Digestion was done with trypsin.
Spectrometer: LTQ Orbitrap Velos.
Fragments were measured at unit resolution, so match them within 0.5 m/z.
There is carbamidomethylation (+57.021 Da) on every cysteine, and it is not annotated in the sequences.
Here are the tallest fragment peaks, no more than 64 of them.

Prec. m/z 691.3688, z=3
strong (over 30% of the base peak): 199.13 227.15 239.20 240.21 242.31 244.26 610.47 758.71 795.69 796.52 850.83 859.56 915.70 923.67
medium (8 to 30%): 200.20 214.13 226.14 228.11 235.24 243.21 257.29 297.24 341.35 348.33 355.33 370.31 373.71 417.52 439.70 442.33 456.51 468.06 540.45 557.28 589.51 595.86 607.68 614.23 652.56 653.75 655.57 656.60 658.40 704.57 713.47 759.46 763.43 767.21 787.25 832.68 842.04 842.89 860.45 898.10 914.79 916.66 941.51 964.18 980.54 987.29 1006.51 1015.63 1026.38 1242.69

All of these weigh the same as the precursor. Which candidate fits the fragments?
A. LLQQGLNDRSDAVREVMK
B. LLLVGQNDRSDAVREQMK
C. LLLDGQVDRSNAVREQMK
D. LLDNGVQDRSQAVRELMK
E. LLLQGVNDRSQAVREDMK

Option A: LLQQGLNDRSDAVREVMK. Matching the b and y ions to the spectrum gives 12 for A, 5 for B, 3 for C, 5 for D and 5 for E.

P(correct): 99%
Peak identities: 199.13 = a2; 227.15 = b2; 242.31 = b4^2; 355.33 = b3; 540.45 = b5; 595.86 = y10^2; 656.60 = b12^2; 767.21 = y13^2; 795.69 = y14^2; 832.68 = y7; 859.56 = y15^2; 898.10 = b16^2; 923.67 = y16^2